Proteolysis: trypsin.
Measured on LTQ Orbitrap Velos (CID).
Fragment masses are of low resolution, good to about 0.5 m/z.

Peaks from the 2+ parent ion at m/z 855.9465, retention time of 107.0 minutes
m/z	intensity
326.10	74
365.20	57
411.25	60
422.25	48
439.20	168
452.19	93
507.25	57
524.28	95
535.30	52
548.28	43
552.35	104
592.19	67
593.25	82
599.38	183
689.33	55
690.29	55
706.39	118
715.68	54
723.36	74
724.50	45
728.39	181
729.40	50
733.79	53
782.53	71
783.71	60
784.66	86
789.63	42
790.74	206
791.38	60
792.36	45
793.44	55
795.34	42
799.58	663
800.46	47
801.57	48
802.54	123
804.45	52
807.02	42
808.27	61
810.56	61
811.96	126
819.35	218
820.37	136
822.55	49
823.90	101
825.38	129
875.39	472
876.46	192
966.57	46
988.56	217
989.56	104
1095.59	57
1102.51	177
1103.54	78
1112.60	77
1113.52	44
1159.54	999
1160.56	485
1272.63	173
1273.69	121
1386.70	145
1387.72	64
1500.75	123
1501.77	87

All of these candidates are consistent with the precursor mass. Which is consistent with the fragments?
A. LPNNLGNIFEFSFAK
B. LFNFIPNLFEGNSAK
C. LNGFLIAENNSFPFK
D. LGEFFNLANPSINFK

Candidate A, LPNNLGNIFEFSFAK. The matched b and y ions number 16 for A, 1 for B, 2 for C and 4 for D.

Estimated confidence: high, 99%
Peaks accounted for:
  365.20 y(3)
  452.19 y(4)
  599.38 y(5)
  728.39 y(6)
  875.39 y(7)
  988.56 y(8)
  1102.51 y(9)
  1159.54 y(10)
  1272.63 y(11)
  1386.70 y(12)
  1500.75 y(13)
  799.58 y(14)^2+
  439.20 b(4)
  552.35 b(5)
  723.36 b(7)
  1112.60 b(10)
  422.25 b(4)-NH3
  535.30 b(5)-NH3
  592.19 b(6)-NH3
  706.39 b(7)-NH3
  819.35 b(8)-NH3
  966.57 b(9)-NH3
  1095.59 b(10)-NH3
  411.25 a(4)
  524.28 a(5)
  724.50 b(7) isotope
  729.40 y(6) isotope
  820.37 b(8)-NH3 isotope
  876.46 y(7) isotope
  989.56 y(8) isotope
  1103.54 y(9) isotope
  1113.52 b(10) isotope
  1160.56 y(10) isotope
  1273.69 y(11) isotope
  1387.72 y(12) isotope
  1501.77 y(13) isotope